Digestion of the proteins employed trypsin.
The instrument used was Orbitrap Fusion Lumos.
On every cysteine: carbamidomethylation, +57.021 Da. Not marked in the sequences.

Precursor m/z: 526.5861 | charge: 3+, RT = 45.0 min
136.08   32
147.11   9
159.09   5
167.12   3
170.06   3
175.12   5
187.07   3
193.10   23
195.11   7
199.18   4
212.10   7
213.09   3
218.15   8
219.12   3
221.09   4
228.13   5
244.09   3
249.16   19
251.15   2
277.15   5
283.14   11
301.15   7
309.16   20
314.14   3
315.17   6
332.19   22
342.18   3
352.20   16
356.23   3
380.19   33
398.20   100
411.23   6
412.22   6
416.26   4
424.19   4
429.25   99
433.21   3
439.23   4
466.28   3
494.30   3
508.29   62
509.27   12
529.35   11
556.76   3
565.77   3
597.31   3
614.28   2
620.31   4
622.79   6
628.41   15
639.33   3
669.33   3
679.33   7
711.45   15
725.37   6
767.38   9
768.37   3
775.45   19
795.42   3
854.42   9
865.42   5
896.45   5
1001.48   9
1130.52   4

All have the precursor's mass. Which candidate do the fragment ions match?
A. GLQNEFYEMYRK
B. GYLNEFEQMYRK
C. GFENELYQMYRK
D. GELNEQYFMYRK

Option B. The number of matched b and y ions is 3 for A, 11 for B, 4 for C and 4 for D.

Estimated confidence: 99%
Ions assigned:
136.08  imm. Y
193.10  a2+
1001.48  y7+
147.11  y1+
854.42  y6+
679.33  y10++
725.37  y5+
622.79  y9++
221.09  b2+
1130.52  y8+
597.31  y4+
466.28  y3+
556.76  y8-H2O++
565.77  y8++
614.28  y9-NH3++